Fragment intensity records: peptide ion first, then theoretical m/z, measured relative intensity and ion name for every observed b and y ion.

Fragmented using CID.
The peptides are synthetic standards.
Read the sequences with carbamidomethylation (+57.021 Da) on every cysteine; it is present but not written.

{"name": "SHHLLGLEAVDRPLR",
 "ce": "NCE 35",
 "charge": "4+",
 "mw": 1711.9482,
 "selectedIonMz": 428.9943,
 "data": [[225.098, 35, "b2"], [238.124, 24, "b4^2"], [252.489, 12, "y6^3"], [271.182, 82, "y4^2"], [294.666, 329, "b5^2"], [323.177, 71, "b6^2"], [328.696, 59, "y5^2"], [356.877, 82, "y9^3"], [362.157, 106, "b3"], [375.884, 12, "y10^3"], [378.230, 118, "y6^2"], [379.719, 294, "b7^2"], [385.256, 24, "y3"], [413.748, 552, "y7^2"], [444.240, 141, "b8^2"], [451.273, 24, "y12^3"], [475.241, 235, "b4"], [475.925, 71, "b13^3"], [478.270, 846, "y8^2"], [496.960, 82, "y13^3"], [529.293, 12, "b10^2"], [534.812, 106, "y9^2"], [541.357, 47, "y4"], [542.646, 47, "y14^3"], [563.322, 999, "y10^2"], [586.807, 24, "b11^2"], [588.325, 59, "b5"], [619.864, 153, "y11^2"], [645.347, 82, "b6"], [758.431, 24, "b7"]]}

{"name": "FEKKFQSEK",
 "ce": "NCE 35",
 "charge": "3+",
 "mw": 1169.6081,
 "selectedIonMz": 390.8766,
 "data": [[147.113, 71, "y1"], [203.110, 24, "b3^2"], [246.127, 12, "y4^2"], [267.158, 24, "b4^2"], [276.155, 47, "y2"], [277.118, 200, "b2"], [319.661, 71, "y5^2"], [340.692, 106, "b5^2"], [363.187, 141, "y3"], [383.708, 129, "y6^2"], [404.721, 35, "b6^2"], [405.213, 24, "b3"], [447.756, 999, "y7^2"], [491.246, 59, "y4"], [512.277, 411, "y8^2"], [533.308, 235, "b4"], [638.314, 94, "y5"], [766.409, 118, "y6"]]}

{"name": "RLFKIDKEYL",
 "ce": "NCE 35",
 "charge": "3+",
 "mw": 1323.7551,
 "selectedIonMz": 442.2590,
 "data": [[132.102, 94, "y1"], [135.600, 62, "b2^2"], [270.192, 62, "b2"], [273.182, 31, "b4^2"], [295.165, 125, "y2"], [329.724, 375, "b5^2"], [387.237, 156, "b6^2"], [390.711, 343, "y6^2"], [417.261, 406, "b3"], [424.208, 312, "y3"], [451.285, 187, "b7^2"], [515.806, 250, "b8^2"], [528.292, 62, "y8^2"], [545.356, 843, "b4"], [552.303, 156, "y4"], [584.834, 62, "y9^2"], [597.338, 999, "b9^2"], [667.330, 624, "y5"], [773.467, 31, "b6"], [780.414, 187, "y6"]]}

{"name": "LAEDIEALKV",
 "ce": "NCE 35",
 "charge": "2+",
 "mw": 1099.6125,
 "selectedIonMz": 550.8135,
 "data": [[185.128, 140, "b2"], [246.181, 380, "y2"], [314.171, 80, "b3"], [359.265, 60, "y3"], [429.198, 70, "b4"], [430.302, 130, "y4"], [458.753, 40, "y8^2"], [492.274, 430, "b9^2"], [494.271, 20, "y9^2"], [542.282, 220, "b5"], [559.345, 130, "y5"], [671.325, 200, "b6"], [672.429, 130, "y6"], [742.362, 160, "b7"], [787.456, 180, "y7"], [855.446, 999, "b8"], [916.499, 500, "y8"], [983.541, 150, "b9"], [987.536, 80, "y9"]]}

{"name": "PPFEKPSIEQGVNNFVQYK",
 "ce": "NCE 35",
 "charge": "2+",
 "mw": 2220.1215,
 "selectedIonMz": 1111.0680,
 "data": [[342.181, 30, "b3"], [438.235, 60, "y3"], [471.224, 200, "b4"], [537.303, 80, "y4"], [598.807, 10, "y10^2"], [599.319, 589, "b5"], [684.372, 60, "y5"], [696.372, 20, "b6"], [712.364, 20, "b13^2"], [763.386, 10, "y13^2"], [769.386, 30, "b14^2"], [783.404, 30, "b7"], [798.414, 80, "y6"], [811.912, 30, "y14^2"], [842.920, 80, "b15^2"], [875.960, 80, "y15^2"], [892.454, 60, "b16^2"], [896.488, 200, "b8"], [912.457, 180, "y7"], [940.481, 30, "y16^2"], [956.484, 110, "b17^2"], [1011.526, 40, "y8"], [1014.015, 200, "y17^2"], [1025.530, 240, "b9"], [1038.015, 170, "b18^2"], [1062.542, 290, "y18^2"], [1068.547, 200, "y9"], [1153.589, 160, "b10"], [1196.606, 130, "y10"], [1210.610, 50, "b11"], [1309.679, 230, "b12"], [1325.648, 220, "y11"], [1423.722, 120, "b13"], [1438.733, 50, "y12"], [1525.765, 60, "y13"], [1537.765, 70, "b14"], [1622.817, 999, "y14"], [1684.833, 120, "b15"], [1750.912, 120, "y15"], [1783.901, 260, "b16"], [1879.955, 30, "y16"], [1911.960, 40, "b17"]]}